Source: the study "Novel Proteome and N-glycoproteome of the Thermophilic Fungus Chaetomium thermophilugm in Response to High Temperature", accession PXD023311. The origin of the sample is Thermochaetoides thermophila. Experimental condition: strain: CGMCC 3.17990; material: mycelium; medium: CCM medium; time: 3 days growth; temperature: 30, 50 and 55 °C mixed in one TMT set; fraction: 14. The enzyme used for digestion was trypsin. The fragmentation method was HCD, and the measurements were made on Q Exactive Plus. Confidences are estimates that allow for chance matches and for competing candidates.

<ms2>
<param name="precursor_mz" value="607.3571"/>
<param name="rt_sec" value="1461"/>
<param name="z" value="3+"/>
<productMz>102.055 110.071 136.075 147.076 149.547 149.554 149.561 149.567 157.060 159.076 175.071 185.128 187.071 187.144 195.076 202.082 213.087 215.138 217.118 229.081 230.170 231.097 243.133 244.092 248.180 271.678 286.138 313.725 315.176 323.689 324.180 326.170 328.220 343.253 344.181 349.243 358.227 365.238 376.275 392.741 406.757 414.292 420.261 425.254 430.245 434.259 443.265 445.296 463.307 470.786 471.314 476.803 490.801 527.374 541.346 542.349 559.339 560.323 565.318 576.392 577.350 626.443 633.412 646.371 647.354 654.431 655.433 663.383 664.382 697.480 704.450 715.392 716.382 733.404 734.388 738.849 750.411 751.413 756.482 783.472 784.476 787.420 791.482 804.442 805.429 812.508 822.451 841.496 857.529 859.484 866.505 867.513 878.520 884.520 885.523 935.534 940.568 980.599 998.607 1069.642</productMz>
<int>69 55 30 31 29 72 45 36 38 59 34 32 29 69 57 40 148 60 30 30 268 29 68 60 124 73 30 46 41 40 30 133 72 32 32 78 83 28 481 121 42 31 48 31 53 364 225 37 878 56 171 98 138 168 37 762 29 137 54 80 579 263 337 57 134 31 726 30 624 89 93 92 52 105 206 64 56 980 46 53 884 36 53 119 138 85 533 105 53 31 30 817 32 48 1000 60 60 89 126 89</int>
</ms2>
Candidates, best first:
  [TMT6plex]-QLALETLASSNSK[TMT6plex], high
PTMs: a TMT 6/10/11-plex tag on the N-terminus and a TMT 6/10/11-plex tag on K13; Precursor error: +2.1 ppm; Protein: Importin-95 (CTHT_0012280, G0S143); Protein positions: 98-110; Precursor neutral mass: 1819.049 Da
Matched peaks: imm. E 102.055, int(SS-CO) 147.076, int(SS-H2O) 157.060, int(AS) 159.076, int(SS) 175.071, int(LA) 185.128, int(TL-CO) 187.144, int(SN) 202.082, int(ET-H2O) 213.087, int(TL) 215.138, intact tag 230.170, int(ET) 231.097, int(LE) 243.133, y4-H2O++ 323.689, y4-NH3++ 324.180, int(LET-H2O) 326.170, int(LET) 344.181, b1 358.227, y1 376.275, y2-H2O 445.296, y2 463.307, b2 471.314, b3 542.349, y3-H2O 559.339, y3-NH3 560.323, y3 577.350, y4-H2O 646.371, y4-NH3 647.354, b4 655.433, y4 664.382, y5-H2O 733.404, y5-NH3 734.388, y5 751.413, a5 756.482, b5 784.476, y6-H2O 804.442, y6-NH3 805.429, y6 822.451, a6 857.529, b6-H2O 867.513, b6 885.523, y7 935.534, b7-H2O 980.599, b7 998.607, b8 1069.642